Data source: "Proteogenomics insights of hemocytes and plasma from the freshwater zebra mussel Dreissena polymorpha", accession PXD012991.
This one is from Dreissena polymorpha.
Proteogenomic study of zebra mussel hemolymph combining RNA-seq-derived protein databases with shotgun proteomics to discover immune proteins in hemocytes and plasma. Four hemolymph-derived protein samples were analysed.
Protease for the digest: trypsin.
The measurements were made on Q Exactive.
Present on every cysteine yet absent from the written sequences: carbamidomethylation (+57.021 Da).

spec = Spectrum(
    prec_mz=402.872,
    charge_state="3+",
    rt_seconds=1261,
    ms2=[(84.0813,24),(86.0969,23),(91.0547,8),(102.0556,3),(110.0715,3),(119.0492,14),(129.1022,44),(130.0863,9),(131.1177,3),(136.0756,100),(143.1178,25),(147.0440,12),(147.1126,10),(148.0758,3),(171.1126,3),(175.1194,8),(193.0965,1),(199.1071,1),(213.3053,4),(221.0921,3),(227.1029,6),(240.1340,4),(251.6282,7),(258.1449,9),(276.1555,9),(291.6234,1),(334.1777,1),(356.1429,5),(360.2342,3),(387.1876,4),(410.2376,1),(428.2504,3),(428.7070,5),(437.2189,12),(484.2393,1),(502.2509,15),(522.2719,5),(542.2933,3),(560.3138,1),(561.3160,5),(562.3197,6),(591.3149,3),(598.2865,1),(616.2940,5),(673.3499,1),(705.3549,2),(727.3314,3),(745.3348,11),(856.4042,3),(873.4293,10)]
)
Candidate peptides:
#1 YGIKENPEEK, probability 99%
Modifications: none
Monoisotopic mass: 1205.5928 Da
Backbone bonds with an ion: 8 of 9
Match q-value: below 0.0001
Taxon: Dreissena polymorpha
What each peak is: 147.1126 (y1); 276.1555 (y2); 502.2509 (y4); 251.6282 (y4^2+); 616.2940 (y5); 745.3348 (y6); 873.4293 (y7); 437.2189 (y7^2+); 522.2719 (y9^2+); 221.0921 (b2); 334.1777 (b3); 591.3149 (b5); 705.3549 (b6); 129.1022 (y1-H2O); 130.0863 (y1-NH3); 258.1449 (y2-H2O); 387.1876 (y3-H2O); 484.2393 (y4-H2O); 598.2865 (y5-H2O); 727.3314 (y6-H2O); 856.4042 (y7-NH3); 428.7070 (y7-NH3^2+); 193.0965 (a2); 143.1178 (internal GI-CO); 171.1126 (internal GI); 199.1071 (internal PE-CO); 227.1029 (internal PE); 356.1429 (internal PEE); 428.2504 (internal GIKE); 84.0813 (imm. K-NH3); 86.0969 (imm. L/I); 102.0556 (imm. E); 136.0756 (imm. Y)